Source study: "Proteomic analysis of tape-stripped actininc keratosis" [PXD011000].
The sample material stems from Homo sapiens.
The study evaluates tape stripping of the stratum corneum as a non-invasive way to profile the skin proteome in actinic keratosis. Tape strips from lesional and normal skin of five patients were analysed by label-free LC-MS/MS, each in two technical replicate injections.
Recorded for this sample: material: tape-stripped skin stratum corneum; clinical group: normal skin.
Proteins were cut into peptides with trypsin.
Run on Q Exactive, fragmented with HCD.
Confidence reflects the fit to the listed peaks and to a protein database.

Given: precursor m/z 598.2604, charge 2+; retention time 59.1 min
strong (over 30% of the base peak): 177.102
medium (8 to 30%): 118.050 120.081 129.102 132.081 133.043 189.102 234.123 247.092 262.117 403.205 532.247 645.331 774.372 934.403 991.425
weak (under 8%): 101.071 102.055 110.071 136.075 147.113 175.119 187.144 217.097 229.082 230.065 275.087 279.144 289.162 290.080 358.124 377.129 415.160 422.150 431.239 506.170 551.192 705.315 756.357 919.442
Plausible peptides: {"[Carbamidomethyl]-FGC[Carbamidomethyl]EIENNR": "85%"}
Modifications: carbamidomethylation on the N-terminus and carbamidomethylation on C3; Theoretical neutral mass: 1194.5088 Da; Mass error: -2.1 ppm; Explained intensity: 66%; Bonds covered: 8 of 8; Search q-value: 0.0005; Protein: Zinc-alpha-2-glycoprotein (AZGP1, P25311); Organism: Homo sapiens
Fragment assignments: 102.055 = E immonium; 120.081 = F immonium; 133.043 = C(cam) immonium; 175.119 = y1; 177.102 = a1; 234.123 = a2; 262.117 = b2; 289.162 = y2; 290.080 = C[Carbamidomethyl]E internal; 403.205 = y3; 422.150 = b3; 532.247 = y4; 551.192 = b4; 645.331 = y5; 756.357 = y6-18; 774.372 = y6; 934.403 = y7; 991.425 = y8